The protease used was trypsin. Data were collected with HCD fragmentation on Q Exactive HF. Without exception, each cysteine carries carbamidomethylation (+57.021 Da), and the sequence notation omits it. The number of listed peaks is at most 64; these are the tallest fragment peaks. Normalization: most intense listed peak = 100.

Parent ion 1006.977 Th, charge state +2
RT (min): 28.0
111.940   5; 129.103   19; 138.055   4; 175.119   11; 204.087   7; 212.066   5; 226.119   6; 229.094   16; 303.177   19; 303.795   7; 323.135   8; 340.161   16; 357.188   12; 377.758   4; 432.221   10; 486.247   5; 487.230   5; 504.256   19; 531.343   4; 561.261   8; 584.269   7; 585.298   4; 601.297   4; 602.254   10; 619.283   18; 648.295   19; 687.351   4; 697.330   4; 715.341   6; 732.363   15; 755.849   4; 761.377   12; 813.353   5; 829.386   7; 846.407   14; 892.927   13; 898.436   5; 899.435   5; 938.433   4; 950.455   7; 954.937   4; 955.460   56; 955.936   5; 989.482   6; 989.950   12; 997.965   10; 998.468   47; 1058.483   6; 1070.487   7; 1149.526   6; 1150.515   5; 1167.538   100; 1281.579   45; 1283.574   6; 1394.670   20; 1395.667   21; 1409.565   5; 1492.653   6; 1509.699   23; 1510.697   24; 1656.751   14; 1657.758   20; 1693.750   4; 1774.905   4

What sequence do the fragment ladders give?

The precursor ion at m/z 1006.977 carries charge 2+, so its neutral mass is 2011.939 Da.

y-ion series, C-terminus onward, starting at 19.018 (water plus a proton):
y1 175.119: +156.101 = R
y2 303.177: +128.058 = Q
y3 432.221: +129.044 = E
y4 561.261: +129.040 = E
y5 648.295: +87.034 = S
y6 761.377: +113.082 = L/I
y7 898.436: +137.059 = H
y8 955.460: +57.024 = G
y9 1070.487: +115.027 = D
y10 1167.538: +97.051 = P
y11 1281.579: +114.041 = N
y12 1394.670: +113.091 = L/I
y13 1509.699: +115.029 = D
y14 1656.751: +147.052 = F
Whole peptide (MH+) minus the last y ion: 356.20 = an unresolved gap

b ladder as read from the N-terminus, with a proton (1.007) as the base:
b2 229.094: +228.087 = possibly M + P, or N + N
b3 357.188: +128.094 = K
b4 504.256: +147.068 = F
b5 619.283: +115.027 = D
b6 732.363: +113.080 = L/I
b7 846.407: +114.044 = N
b9 1058.483: +212.076 = possibly D + P

Reading, N- to C-terminus: [gap 228.087]KFDLNPDGHLSEEQR (unresolved stretches are given as masses). Mass does not tell L from I, so L stands for either.

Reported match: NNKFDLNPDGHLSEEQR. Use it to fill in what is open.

228.087 = NN (calculated 228.086)
Whole peptide: calculated 2011.935 Da, measured 2011.939.

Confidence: very high, 99%
Annotated peaks: 175.119 -> y1+ | 303.177 -> y2+ | 432.221 -> y3+ | 561.261 -> y4+ | 648.295 -> y5+ | 761.377 -> y6+ | 898.436 -> y7+ | 955.460 -> y8+ | 1070.487 -> y9+ | 1167.538 -> y10+ | 584.269 -> y10++ | 1281.579 -> y11+ | 1394.670 -> y12+ | 1509.699 -> y13+ | 1656.751 -> y14+ | 892.927 -> y15++ | 229.094 -> b2+ | 357.188 -> b3+ | 504.256 -> b4+ | 619.283 -> b5+ | 732.363 -> b6+ | 846.407 -> b7+ | 1058.483 -> b9+ | 938.433 -> y8-NH3+ | 1149.526 -> y10-H2O+ | 1150.515 -> y10-NH3+ | 1492.653 -> y13-NH3+ | 212.066 -> b2-NH3+ | 340.161 -> b3-NH3+ | 486.247 -> b4-H2O+ | 487.230 -> b4-NH3+ | 602.254 -> b5-NH3+ | 715.341 -> b6-NH3+ | 829.386 -> b7-NH3+ | 1693.750 -> b15-NH3+ | 997.965 -> parent-H2O++ | 998.468 -> parent-NH3++ | 899.435 -> y7+ isotope | 1395.667 -> y12+ isotope | 1510.697 -> y13+ isotope | 1657.758 -> y14+ isotope